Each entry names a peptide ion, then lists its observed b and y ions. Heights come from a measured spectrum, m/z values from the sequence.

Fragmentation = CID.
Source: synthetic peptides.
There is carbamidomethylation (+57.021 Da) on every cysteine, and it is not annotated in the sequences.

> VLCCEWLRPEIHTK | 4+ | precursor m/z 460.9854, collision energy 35
147.113,0.001 "y1"
193.113,0.002 "y3^2+"
213.160,0.049 "b2"
242.138,0.001 "y6^3+"
248.160,0.004 "y2"
249.655,0.022 "y4^2+"
294.171,0.001 "y7^3+"
314.177,0.002 "y5^2+"
331.866,0.006 "y8^3+"
362.703,0.003 "y6^2+"
373.190,0.018 "b3"
385.219,0.005 "y3"
393.893,0.010 "y9^3+"
440.754,0.026 "y7^2+"
490.250,0.056 "y11^3+"
497.296,0.043 "y8^2+"
498.303,0.022 "y4"
531.927,0.023 "b12^3+"
533.221,0.007 "b4"
543.594,1.000 "y12^3+"
559.268,0.002 "b8^2+"
581.289,0.154 "y13^3+"
590.335,0.080 "y9^2+"
627.346,0.001 "y5"
654.857,0.023 "y10^2+"
662.264,0.010 "b5"
672.315,0.012 "b10^2+"
724.399,0.007 "y6"
728.857,0.001 "b11^2+"
734.872,0.027 "y11^2+"
797.387,0.001 "b12^2+"
814.887,0.005 "y12^2+"
848.343,0.001 "b6"
871.429,0.001 "y13^2+"
961.427,0.002 "b7"
1117.528,0.002 "b8"

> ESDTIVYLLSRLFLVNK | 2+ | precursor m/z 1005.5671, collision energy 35
332.109,0.015 "b3"
360.224,0.205 "y3"
433.157,0.048 "b4"
473.308,0.345 "y4"
545.343,0.022 "y9^2+"
546.241,0.083 "b5"
620.377,0.281 "y5"
639.340,0.223 "b11^2+"
645.309,0.091 "b6"
683.416,0.061 "y11^2+"
695.882,0.068 "b12^2+"
732.951,0.106 "y12^2+"
733.461,0.246 "y6"
769.417,0.161 "b13^2+"
789.492,0.060 "y13^2+"
808.372,0.091 "b7"
825.959,0.101 "b14^2+"
840.016,0.603 "y14^2+"
875.493,0.106 "b15^2+"
889.562,0.267 "y7"
897.530,0.089 "y15^2+"
921.456,0.160 "b8"
932.514,0.036 "b16^2+"
941.046,0.117 "y16^2+"
976.594,0.577 "y8"
1034.540,0.091 "b9"
1089.678,0.492 "y9"
1121.573,0.035 "b10"
1202.762,0.376 "y10"
1277.674,0.391 "b11"
1365.825,0.642 "y11"
1390.758,0.557 "b12"
1464.894,0.366 "y12"
1537.826,0.833 "b13"
1577.978,0.021 "y13"
1650.910,0.681 "b14"
1679.025,0.006 "y14"
1749.979,1.000 "b15"
1794.052,0.002 "y15"
1864.021,0.100 "b16"
1881.084,0.002 "y16"

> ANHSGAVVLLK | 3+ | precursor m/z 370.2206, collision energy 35
147.113,0.094 "y1"
186.087,0.011 "b2"
187.144,0.029 "y3^2+"
205.593,0.003 "b4^2+"
234.104,0.007 "b5^2+"
236.678,0.381 "y4^2+"
260.197,0.218 "y2"
269.622,0.083 "b6^2+"
286.213,0.342 "y5^2+"
319.156,0.436 "b7^2+"
321.731,0.029 "y6^2+"
323.146,0.019 "b3"
350.242,0.001 "y7^2+"
373.281,0.033 "y3"
393.758,0.014 "y8^2+"
410.178,0.009 "b4"
425.233,0.114 "b9^2+"
462.287,0.029 "y9^2+"
467.200,0.082 "b5"
472.349,1.000 "y4"
481.775,0.022 "b10^2+"
519.309,0.090 "y10^2+"
538.237,0.341 "b6"
571.418,0.178 "y5"
637.305,0.347 "b7"
642.455,0.011 "y6"
699.476,0.001 "y7"
736.374,0.028 "b8"
849.458,0.006 "b9"

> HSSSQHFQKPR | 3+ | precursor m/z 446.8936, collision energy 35
175.119,0.065 "y1"
225.098,0.169 "b2"
264.114,0.033 "b5^2+"
272.172,0.131 "y2"
312.130,0.050 "b3"
332.644,0.177 "b6^2+"
338.200,0.082 "y5^2+"
399.162,0.269 "b4"
406.178,0.321 "b7^2+"
470.207,0.189 "b8^2+"
527.221,0.203 "b5"
528.325,0.481 "y4"
601.307,1.000 "y10^2+"
664.280,0.173 "b6"
675.394,0.208 "y5"
811.348,0.011 "b7"
812.453,0.197 "y6"

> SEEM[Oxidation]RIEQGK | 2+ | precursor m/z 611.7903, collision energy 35
204.134,0.239 "y2"
217.082,0.134 "b2"
287.663,0.022 "y5^2+"
325.134,0.008 "b5^2+"
332.193,0.306 "y3"
346.124,0.040 "b3"
365.714,0.041 "y6^2+"
381.676,0.022 "b6^2+"
439.232,0.564 "y7^2+"
446.197,0.043 "b7^2+"
461.235,0.226 "y4"
493.160,0.059 "b4"
503.753,0.749 "y8^2+"
510.227,0.056 "b8^2+"
538.737,0.270 "b9^2+"
568.274,0.292 "y9^2+"
574.320,0.221 "y5"
649.261,0.205 "b5"
730.421,0.179 "y6"
762.345,0.388 "b6"
877.456,0.107 "y7"
891.388,1.000 "b7"
1006.499,0.087 "y8"
1019.446,0.533 "b8"
1076.468,0.463 "b9"
1135.541,0.007 "y9"

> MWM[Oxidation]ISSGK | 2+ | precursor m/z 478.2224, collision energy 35
147.113,0.086 "y1"
204.134,0.022 "y2"
246.145,0.059 "y5^2+"
291.166,0.162 "y3"
318.127,0.294 "b2"
378.198,0.337 "y4"
412.702,0.184 "y7^2+"
465.162,0.146 "b3"
491.282,0.337 "y5"
578.247,0.092 "b4"
638.318,1.000 "y6"
665.279,0.104 "b5"
752.311,0.024 "b6"
809.332,0.303 "b7"
824.397,0.352 "y7"

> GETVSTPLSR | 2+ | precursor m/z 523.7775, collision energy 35
175.119,0.019 "y1"
187.071,0.044 "b2"
262.151,0.027 "y2"
287.171,0.002 "y5^2+"
288.119,0.121 "b3"
375.235,0.010 "y3"
380.222,0.007 "y7^2+"
387.187,0.298 "b4"
430.745,0.309 "y8^2+"
472.288,0.425 "y4"
474.219,0.312 "b5"
495.267,0.172 "y9^2+"
573.336,0.316 "y5"
575.267,0.176 "b6"
660.367,1.000 "y6"
672.320,0.006 "b7"
759.436,0.205 "y7"
785.404,0.013 "b8"
860.484,0.140 "y8"
872.436,0.015 "b9"
989.526,0.001 "y9"

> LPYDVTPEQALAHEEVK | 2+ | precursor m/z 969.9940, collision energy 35
374.207,0.015 "b3"
375.224,0.022 "y3"
489.234,0.105 "b4"
504.266,0.045 "y4"
577.296,0.014 "y10^2+"
588.303,0.081 "b5"
625.822,0.037 "y11^2+"
641.325,0.111 "y5"
676.346,0.043 "y12^2+"
689.350,0.126 "b6"
712.362,0.137 "y6"
718.364,0.011 "b13^2+"
725.880,0.057 "y13^2+"
782.886,0.013 "b14^2+"
783.394,0.174 "y14^2+"
786.403,0.003 "b7"
825.446,0.079 "y7"
847.407,0.153 "b15^2+"
864.926,0.133 "y15^2+"
896.484,0.142 "y8"
896.941,0.142 "b16^2+"
913.452,0.250 "y16^2+"
915.446,0.047 "b8"
1024.542,0.058 "y9"
1043.504,0.021 "b9"
1114.542,0.029 "b10"
1153.585,0.039 "y10"
1227.626,0.036 "b11"
1250.638,1.000 "y11"
1298.663,0.037 "b12"
1351.685,0.431 "y12"
1435.722,0.053 "b13"
1450.754,0.101 "y13"
1564.764,0.031 "b14"
1565.781,0.080 "y14"
1693.807,0.035 "b15"
1728.844,0.038 "y15"
1792.875,0.014 "b16"
1825.897,0.001 "y16"

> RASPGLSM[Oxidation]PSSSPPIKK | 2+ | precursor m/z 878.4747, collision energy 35
275.208,0.055 "y2"
315.178,0.088 "b3"
412.230,0.021 "b4"
422.250,0.002 "y8^2+"
457.232,0.017 "b9^2+"
469.252,0.029 "b5"
485.345,0.061 "y4"
544.264,0.019 "b11^2+"
544.294,0.019 "y10^2+"
582.336,0.755 "b6"
582.397,0.755 "y5"
636.306,0.056 "b13^2+"
644.352,0.017 "y12^2+"
669.368,0.226 "b7"
669.429,0.226 "y6"
684.832,0.131 "b14^2+"
721.390,0.052 "y14^2+"
741.375,0.229 "b15^2+"
756.461,0.058 "y7"
764.906,0.030 "y15^2+"
800.424,0.024 "y16^2+"
805.422,0.142 "b16^2+"
816.403,0.412 "b8"
843.493,0.045 "y8"
913.456,0.022 "b9"
940.546,0.216 "y9"
1000.488,0.083 "b10"
1087.520,0.152 "b11"
1087.582,0.152 "y10"
1174.552,1.000 "b12"
1174.614,1.000 "y11"
1271.605,0.031 "b13"
1344.719,0.009 "y13"
1368.658,0.004 "b14"
1441.772,0.064 "y14"
1481.742,0.358 "b15"
1528.804,0.022 "y15"
1599.841,0.006 "y16"
1609.837,0.071 "b16"

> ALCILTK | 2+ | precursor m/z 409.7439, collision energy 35
147.113,0.023 "y1"
185.128,0.240 "b2"
237.668,0.001 "y4^2+"
248.160,0.095 "y2"
317.683,0.084 "y5^2+"
345.159,0.083 "b3"
361.245,0.031 "y3"
374.225,0.065 "y6^2+"
458.243,0.027 "b4"
474.329,0.114 "y4"
571.327,0.070 "b5"
634.359,1.000 "y5"
672.375,0.049 "b6"
747.443,0.013 "y6"

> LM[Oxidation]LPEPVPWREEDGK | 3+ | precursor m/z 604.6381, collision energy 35
204.134,0.021 "y2"
261.127,0.134 "b2"
289.127,0.001 "y5^2+"
319.161,0.004 "y3"
367.177,0.001 "y6^2+"
374.211,0.123 "b3"
448.204,0.004 "y4"
460.217,0.001 "y7^2+"
471.264,0.002 "b4"
508.743,0.036 "y8^2+"
558.278,0.004 "y9^2+"
577.246,0.004 "y5"
600.306,0.001 "b5"
606.804,0.001 "y10^2+"
618.334,0.003 "b10^2+"
671.325,0.015 "y11^2+"
682.855,0.003 "b11^2+"
697.359,0.001 "b6"
719.852,1.000 "y12^2+"
733.348,0.002 "y6"
747.376,0.008 "b12^2+"
776.394,0.753 "y13^2+"
796.427,0.018 "b7"
804.890,0.096 "b13^2+"
833.401,0.002 "b14^2+"
849.911,0.045 "y14^2+"
893.480,0.001 "b8"
919.427,0.001 "y7"
1016.480,0.024 "y8"
1079.559,0.001 "b9"
1115.548,0.001 "y9"
1212.601,0.006 "y10"
1235.661,0.019 "b10"
1341.643,0.001 "y11"